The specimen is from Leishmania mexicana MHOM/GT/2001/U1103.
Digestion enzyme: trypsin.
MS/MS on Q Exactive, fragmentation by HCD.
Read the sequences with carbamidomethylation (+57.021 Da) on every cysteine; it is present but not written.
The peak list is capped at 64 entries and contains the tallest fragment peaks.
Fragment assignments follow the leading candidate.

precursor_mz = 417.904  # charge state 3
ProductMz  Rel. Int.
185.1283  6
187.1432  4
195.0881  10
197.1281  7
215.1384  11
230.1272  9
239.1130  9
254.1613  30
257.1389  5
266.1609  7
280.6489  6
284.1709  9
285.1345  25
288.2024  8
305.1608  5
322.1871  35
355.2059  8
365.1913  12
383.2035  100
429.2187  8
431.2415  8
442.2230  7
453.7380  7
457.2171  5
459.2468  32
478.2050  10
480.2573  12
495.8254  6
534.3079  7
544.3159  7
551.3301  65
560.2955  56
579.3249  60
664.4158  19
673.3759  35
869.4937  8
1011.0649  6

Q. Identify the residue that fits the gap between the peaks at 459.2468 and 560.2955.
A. Observed difference: 101.0487. Matching residue: threonine (T). Residue mass: 101.0477.

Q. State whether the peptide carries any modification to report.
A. No, nothing to report.

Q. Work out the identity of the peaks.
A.
* 383.2035 = b3
* 551.3301 = a5
* 579.3249 = b5
* 560.2955 = y4
* 322.1871 = y2
* 673.3759 = y5
* 459.2468 = y3
* 254.1613 = b2
* 285.1345 = int(HF)
* 480.2573 = b4
* 365.1913 = b3-H2O
* 215.1384 = int(LT)
* 239.1130 = int(TH)
* 230.1272 = y3++
* 869.4937 = y7
* 355.2059 = a3
* 197.1281 = int(PV)
* 442.2230 = y3-NH3
* 280.6489 = y4++
* 257.1389 = int(HF-CO)
* 305.1608 = y2-NH3
* 187.1432 = int(LT-CO)

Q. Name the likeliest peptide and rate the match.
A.
#1 RPEPVLTHFR (confidence 99%)